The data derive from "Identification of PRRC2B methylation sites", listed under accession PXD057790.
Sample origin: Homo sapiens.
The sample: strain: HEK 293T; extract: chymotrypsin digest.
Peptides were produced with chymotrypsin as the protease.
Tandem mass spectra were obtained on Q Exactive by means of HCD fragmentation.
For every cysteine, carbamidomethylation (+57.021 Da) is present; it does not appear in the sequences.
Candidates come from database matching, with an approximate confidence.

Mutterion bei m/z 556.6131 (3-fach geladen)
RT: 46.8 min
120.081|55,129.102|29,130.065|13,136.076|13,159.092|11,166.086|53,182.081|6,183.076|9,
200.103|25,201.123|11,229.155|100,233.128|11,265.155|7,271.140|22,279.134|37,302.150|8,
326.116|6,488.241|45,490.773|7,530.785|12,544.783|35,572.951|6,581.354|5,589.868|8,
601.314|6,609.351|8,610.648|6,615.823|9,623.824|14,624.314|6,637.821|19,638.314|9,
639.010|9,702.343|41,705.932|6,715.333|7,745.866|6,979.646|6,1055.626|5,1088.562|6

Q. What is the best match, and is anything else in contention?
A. RTTHLHNDLWEVF (prob. 99%)

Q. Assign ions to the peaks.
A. Imm-F at 120.081, Imm-W at 159.092, y1 at 166.086, y2 at 265.155, b8++ at 488.241, b9++ at 544.783, a5 at 581.354, b5 at 609.351, b10++ at 637.821, b11++ at 702.343, b9 at 1088.562

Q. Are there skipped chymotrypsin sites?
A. The enzyme failed to cut after L5, L9 and W10, giving a count of 3.

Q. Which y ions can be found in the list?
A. y1 and y2.